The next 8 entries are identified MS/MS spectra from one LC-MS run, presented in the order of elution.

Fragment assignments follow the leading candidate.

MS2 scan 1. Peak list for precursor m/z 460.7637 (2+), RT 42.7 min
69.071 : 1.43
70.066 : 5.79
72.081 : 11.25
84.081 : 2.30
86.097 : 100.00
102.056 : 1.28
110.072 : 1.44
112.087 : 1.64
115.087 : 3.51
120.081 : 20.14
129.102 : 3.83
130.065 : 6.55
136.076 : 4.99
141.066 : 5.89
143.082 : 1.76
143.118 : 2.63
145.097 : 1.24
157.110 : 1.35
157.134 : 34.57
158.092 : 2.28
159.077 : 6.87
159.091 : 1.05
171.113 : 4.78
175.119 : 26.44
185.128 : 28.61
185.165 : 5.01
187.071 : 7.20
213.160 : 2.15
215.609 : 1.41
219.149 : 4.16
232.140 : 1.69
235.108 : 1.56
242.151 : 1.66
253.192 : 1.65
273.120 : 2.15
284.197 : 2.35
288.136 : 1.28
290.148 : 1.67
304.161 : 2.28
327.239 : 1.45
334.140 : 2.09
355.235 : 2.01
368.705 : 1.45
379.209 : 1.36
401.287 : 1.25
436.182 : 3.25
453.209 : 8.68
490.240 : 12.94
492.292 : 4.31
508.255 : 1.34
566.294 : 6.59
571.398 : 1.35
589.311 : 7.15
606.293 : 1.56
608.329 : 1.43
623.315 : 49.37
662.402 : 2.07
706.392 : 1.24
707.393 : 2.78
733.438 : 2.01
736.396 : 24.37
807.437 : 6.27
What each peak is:
* 175.119 = y1
* 290.148 = y2
* 453.209 = y3
* 566.294 = y4
* 623.315 = y5
* 736.396 = y6
* 368.705 = y6^2+
* 807.437 = y7
* 185.128 = b2
* 355.235 = b4
* 157.110 = y1-H2O
* 158.092 = y1-NH3
* 273.120 = y2-NH3
* 436.182 = y3-NH3
* 606.293 = y5-NH3
* 157.134 = a2
* 327.239 = a4
* 143.118 = int(IG-CO)
* 171.113 = int(IG)
* 242.151 = int(AIG)
* 284.197 = int(IGL)
* 86.097 = Imm-L/I
* 112.087 = Imm-R-NH3
* 136.076 = Imm-Y
Top hit: LAIGLYDR
Chance of being right: 0.99

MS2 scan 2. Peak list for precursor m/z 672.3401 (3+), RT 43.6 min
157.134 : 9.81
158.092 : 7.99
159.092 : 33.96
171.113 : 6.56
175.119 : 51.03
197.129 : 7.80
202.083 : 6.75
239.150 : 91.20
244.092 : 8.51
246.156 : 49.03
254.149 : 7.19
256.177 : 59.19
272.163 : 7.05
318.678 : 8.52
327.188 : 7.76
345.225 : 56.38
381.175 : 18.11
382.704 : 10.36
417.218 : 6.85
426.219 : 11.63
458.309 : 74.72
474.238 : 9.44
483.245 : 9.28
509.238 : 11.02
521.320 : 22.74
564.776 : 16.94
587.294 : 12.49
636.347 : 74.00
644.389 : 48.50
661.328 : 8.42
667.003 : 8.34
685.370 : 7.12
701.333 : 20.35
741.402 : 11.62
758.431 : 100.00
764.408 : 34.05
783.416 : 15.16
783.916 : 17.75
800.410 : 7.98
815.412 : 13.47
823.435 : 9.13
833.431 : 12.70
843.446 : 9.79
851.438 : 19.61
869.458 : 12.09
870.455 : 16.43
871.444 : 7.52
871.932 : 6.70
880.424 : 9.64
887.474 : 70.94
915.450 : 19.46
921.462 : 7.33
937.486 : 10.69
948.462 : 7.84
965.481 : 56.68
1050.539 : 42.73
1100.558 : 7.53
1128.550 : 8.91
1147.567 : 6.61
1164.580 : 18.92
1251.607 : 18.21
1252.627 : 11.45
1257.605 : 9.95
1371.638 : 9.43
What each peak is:
* 175.119 = y1
* 246.156 = y2
* 345.225 = y3
* 458.309 = y4
* 644.389 = y5
* 758.431 = y6
* 887.474 = y7
* 1050.539 = y8
* 1164.580 = y9
* 1251.607 = y10
* 880.424 = y15^2+
* 256.177 = b2
* 521.320 = b5
* 636.347 = b6
* 318.678 = b6^2+
* 764.408 = b7
* 382.704 = b7^2+
* 851.438 = b8
* 426.219 = b8^2+
* 965.481 = b9
* 483.245 = b9^2+
* 1128.550 = b10
* 564.776 = b10^2+
* 1371.638 = b12
* 158.092 = y1-NH3
* 741.402 = y6-NH3
* 869.458 = y7-H2O
* 870.455 = y7-NH3
* 239.150 = b2-NH3
* 833.431 = b8-H2O
* 417.218 = b8-H2O^2+
* 948.462 = b9-NH3
* 474.238 = b9-H2O^2+
* 937.486 = a9
* 171.113 = int(VA)
* 202.083 = int(SN)
* 244.092 = int(DQ)
* 381.175 = int(PPAD)
* 509.238 = int(PPADQ)
* 159.092 = Imm-W
Top hit: VRPPADQSNYENWLVAR
Chance of being right: 0.99

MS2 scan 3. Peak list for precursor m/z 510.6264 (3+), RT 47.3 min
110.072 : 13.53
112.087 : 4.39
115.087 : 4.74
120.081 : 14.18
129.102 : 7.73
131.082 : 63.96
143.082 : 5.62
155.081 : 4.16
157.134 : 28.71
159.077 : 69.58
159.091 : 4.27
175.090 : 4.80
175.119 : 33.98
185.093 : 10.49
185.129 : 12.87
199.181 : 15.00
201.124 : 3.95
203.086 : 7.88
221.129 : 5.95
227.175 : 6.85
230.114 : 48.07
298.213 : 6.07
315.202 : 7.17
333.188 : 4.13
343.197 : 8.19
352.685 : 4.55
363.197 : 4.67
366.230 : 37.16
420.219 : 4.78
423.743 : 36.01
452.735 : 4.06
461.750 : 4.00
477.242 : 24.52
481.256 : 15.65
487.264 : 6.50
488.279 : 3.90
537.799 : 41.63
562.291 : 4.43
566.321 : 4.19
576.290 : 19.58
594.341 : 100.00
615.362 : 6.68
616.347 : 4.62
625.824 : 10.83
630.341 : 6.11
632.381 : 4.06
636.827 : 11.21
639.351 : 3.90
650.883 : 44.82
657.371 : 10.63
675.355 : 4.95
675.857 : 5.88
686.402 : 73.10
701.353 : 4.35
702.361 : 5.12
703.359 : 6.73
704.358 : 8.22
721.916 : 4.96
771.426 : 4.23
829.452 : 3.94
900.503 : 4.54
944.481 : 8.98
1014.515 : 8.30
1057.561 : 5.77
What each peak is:
* 175.119 = y1
* 632.381 = y5
* 366.230 = y6^2+
* 423.743 = y7^2+
* 481.256 = y8^2+
* 537.799 = y9^2+
* 594.341 = y10^2+
* 650.883 = y11^2+
* 686.402 = y12^2+
* 721.916 = y13^2+
* 159.077 = b2
* 230.114 = b3
* 343.197 = b4
* 615.362 = y5-NH3
* 829.452 = y7-NH3
* 944.481 = y8-NH3
* 1057.561 = y9-NH3
* 131.082 = a2
* 315.202 = a4
* 115.087 = int(AA-CO)
* 143.082 = int(AA)
* 157.134 = int(AI-CO)
* 185.129 = int(AI)
* 199.181 = int(IL-CO)
* 201.124 = int(SL)
* 227.175 = int(IL)
* 298.213 = int(AIL)
* 112.087 = Imm-R-NH3
Top hit: SAAILLDDVSLTRR
Chance of being right: 0.99

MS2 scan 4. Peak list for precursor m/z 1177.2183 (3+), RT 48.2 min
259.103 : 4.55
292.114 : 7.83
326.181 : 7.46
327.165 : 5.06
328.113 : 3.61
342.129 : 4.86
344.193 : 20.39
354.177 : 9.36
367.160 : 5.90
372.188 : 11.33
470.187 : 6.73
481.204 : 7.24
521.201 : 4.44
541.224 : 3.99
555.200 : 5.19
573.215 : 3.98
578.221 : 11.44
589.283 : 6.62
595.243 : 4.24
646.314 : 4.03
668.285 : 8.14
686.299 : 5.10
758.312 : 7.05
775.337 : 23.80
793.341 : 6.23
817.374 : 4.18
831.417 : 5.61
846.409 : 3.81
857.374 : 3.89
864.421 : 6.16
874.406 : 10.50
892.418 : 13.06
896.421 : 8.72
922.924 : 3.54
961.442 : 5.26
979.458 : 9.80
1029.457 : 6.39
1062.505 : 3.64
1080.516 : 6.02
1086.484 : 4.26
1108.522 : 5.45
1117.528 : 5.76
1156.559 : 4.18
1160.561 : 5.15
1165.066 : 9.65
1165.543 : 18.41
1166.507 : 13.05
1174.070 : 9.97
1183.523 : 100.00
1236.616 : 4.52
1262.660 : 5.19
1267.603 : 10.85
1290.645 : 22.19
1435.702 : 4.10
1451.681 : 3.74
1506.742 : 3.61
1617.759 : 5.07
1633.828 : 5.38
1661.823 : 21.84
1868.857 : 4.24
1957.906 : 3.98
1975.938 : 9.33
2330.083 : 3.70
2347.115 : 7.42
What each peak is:
* 292.114 = y3
* 589.283 = y6
* 817.374 = y9
* 1029.457 = y11
* 1183.523 = y13
* 259.103 = b4
* 372.188 = b5
* 1267.603 = b13
* 1451.681 = b15
* 1661.823 = b17
* 831.417 = b17^2+
* 1117.528 = b23^2+
* 2347.115 = b24
* 1174.070 = b24^2+
* 1166.507 = y13-NH3
* 354.177 = b5-H2O
* 1108.522 = b23-H2O^2+
* 2330.083 = b24-NH3
* 1165.066 = b24-H2O^2+
* 1165.543 = b24-NH3^2+
* 344.193 = a5
* 1633.828 = a17
* 328.113 = int(PDD)
* 342.129 = int(PDE)
* 367.160 = int(PGPD)
* 470.187 = int(PDEQ)
* 481.204 = int(PGPDN)
* 541.224 = int(PDEQA)
* 573.215 = int(PDDTGS)
Top hit: GGSGLPDEQAAQRPSPIPDDTGSIPGPDNGGPTVSAD
Chance of being right: 0.90

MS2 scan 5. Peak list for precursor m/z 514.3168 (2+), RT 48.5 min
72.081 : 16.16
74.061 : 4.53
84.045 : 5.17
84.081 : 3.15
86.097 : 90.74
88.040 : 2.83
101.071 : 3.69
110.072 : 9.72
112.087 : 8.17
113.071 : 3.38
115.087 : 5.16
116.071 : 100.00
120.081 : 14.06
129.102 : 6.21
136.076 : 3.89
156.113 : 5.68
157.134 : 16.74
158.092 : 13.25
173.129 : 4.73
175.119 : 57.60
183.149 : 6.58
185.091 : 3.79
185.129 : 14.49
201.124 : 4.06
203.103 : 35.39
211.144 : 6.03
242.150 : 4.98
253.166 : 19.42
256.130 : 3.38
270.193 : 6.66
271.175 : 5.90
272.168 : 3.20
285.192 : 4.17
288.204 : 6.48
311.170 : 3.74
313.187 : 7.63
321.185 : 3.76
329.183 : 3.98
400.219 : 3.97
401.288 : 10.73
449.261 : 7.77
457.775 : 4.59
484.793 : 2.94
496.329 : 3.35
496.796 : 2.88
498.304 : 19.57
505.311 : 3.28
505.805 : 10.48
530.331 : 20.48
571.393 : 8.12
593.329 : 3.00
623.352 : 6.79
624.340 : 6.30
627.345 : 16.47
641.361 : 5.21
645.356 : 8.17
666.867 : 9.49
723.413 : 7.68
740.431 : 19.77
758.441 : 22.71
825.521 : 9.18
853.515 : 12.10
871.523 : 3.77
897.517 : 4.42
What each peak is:
* 175.119 = y1
* 288.204 = y2
* 401.288 = y3
* 530.331 = y4
* 645.356 = y5
* 758.441 = y6
* 457.775 = y7^2+
* 270.193 = b2
* 498.304 = b4
* 627.345 = b5
* 740.431 = b6
* 853.515 = b7
* 158.092 = y1-NH3
* 271.175 = y2-NH3
* 897.517 = y7-NH3
* 449.261 = y7-NH3^2+
* 253.166 = b2-NH3
* 825.521 = a7
* 505.311 = prec-H2O^2+
* 505.805 = prec-NH3^2+
* 84.045 = Imm-E-H2O
* 86.097 = Imm-L/I
* 88.040 = Imm-D
* 112.087 = Imm-R-NH3
Top hit: LRLDELLR
Chance of being right: 0.99

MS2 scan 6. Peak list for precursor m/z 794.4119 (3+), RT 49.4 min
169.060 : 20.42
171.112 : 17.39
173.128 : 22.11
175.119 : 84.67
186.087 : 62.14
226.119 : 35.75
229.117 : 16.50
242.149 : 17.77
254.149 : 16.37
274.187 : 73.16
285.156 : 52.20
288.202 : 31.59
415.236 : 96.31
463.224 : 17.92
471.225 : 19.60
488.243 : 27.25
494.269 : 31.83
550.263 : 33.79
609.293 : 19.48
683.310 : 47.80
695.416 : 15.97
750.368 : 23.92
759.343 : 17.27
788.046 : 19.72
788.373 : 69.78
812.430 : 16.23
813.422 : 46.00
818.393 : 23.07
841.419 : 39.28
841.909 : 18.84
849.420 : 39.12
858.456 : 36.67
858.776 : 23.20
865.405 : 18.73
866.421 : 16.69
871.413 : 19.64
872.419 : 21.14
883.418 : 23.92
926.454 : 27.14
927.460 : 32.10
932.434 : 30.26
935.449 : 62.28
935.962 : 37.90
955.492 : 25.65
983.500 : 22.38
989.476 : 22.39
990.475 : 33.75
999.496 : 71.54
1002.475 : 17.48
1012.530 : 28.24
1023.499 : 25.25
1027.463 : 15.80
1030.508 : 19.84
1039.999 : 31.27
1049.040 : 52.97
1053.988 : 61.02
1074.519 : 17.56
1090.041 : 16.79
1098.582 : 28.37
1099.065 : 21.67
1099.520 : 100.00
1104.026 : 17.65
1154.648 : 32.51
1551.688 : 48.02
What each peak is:
* 175.119 = y1
* 494.269 = y4
* 609.293 = y5
* 935.449 = y16^2+
* 999.496 = y17^2+
* 1049.040 = y18^2+
* 1098.582 = y19^2+
* 186.087 = b2
* 285.156 = b3
* 813.422 = b8
* 926.454 = y16-H2O^2+
* 990.475 = y17-H2O^2+
* 1090.041 = y19-NH3^2+
* 169.060 = b2-NH3
* 935.962 = b17-NH3^2+
Top hit: GQVVKEDGDRITVLFDDVGYR
Chance of being right: 0.90

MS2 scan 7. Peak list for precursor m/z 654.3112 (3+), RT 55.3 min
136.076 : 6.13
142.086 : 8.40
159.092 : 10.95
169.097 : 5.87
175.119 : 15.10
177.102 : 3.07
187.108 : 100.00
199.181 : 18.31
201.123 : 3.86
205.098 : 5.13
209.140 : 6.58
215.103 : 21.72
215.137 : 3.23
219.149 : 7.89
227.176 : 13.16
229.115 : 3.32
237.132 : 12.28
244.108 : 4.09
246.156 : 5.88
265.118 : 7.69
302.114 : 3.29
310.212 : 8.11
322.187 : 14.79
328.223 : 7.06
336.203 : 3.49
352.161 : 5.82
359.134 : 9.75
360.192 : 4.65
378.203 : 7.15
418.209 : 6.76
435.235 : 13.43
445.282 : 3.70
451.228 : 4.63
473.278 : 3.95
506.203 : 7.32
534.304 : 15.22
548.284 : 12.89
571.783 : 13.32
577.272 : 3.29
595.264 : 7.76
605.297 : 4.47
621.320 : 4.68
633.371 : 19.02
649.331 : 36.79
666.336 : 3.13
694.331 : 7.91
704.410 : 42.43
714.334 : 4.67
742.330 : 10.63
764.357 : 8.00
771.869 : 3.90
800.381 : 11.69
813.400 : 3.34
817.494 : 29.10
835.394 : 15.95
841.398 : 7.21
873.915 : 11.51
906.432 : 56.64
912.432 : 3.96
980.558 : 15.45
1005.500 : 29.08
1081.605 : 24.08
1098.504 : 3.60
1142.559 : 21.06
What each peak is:
* 175.119 = y1
* 322.187 = y2
* 451.228 = y3
* 548.284 = y4
* 649.331 = y5
* 764.357 = y6
* 835.394 = y7
* 906.432 = y8
* 1005.500 = y9
* 1142.559 = y10
* 571.783 = y10^2+
* 621.320 = y11^2+
* 771.869 = y13^2+
* 800.381 = y14^2+
* 873.915 = y15^2+
* 215.103 = b2
* 187.108 = a2
* 177.102 = int(FG-CO)
* 205.098 = int(FG)
* 209.140 = int(VH-CO)
* 237.132 = int(VH)
* 244.108 = int(GW)
* 302.114 = int(WD)
* 336.203 = int(VHV)
* 352.161 = int(DVH)
* 359.134 = int(GWD)
* 506.203 = int(FGWD)
* 159.092 = Imm-W
Top hit: DVFGWDVHVAADTPEFR
Chance of being right: 0.99

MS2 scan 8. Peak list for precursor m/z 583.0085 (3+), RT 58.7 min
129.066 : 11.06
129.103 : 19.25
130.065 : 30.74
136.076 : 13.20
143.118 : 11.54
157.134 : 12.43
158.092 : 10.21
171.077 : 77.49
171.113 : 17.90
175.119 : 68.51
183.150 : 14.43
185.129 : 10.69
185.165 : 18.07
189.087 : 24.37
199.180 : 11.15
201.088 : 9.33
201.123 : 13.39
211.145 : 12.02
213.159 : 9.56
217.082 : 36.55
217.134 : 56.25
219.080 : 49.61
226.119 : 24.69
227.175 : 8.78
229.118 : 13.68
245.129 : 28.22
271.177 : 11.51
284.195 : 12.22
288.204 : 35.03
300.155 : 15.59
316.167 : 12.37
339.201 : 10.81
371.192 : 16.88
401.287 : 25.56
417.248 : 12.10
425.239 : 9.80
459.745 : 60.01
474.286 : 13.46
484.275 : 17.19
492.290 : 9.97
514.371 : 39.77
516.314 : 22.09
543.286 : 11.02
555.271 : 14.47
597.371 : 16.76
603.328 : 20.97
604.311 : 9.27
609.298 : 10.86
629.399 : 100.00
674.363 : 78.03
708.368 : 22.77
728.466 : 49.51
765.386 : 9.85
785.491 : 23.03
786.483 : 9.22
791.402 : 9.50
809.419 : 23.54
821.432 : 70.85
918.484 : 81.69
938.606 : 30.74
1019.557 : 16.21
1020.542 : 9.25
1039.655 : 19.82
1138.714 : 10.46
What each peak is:
* 175.119 = y1
* 288.204 = y2
* 401.287 = y3
* 514.371 = y4
* 629.399 = y5
* 728.466 = y6
* 938.606 = y8
* 1039.655 = y9
* 1138.714 = y10
* 217.082 = b2
* 609.298 = b6
* 708.368 = b7
* 809.419 = b8
* 1019.557 = b10
* 158.092 = y1-NH3
* 271.177 = y2-NH3
* 791.402 = b8-H2O
* 189.087 = a2
* 300.155 = int(DLA)
* 371.192 = int(DLAA)
* 425.239 = int(PLVD)
Top hit: TDLAAHVTPLVDLLLR
Chance of being right: 0.99
Probably mixed in: TDPQLPPTLGVLVELR (3+), giving y3 417.248, y4 516.314, y7 785.491, b10 1020.542

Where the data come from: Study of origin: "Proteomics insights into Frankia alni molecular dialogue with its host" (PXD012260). The sample was taken from Frankia alni ACN14a. The sample: strain: ACN14a. The proteins underwent trypsin digestion. Spectrometer: Q Exactive.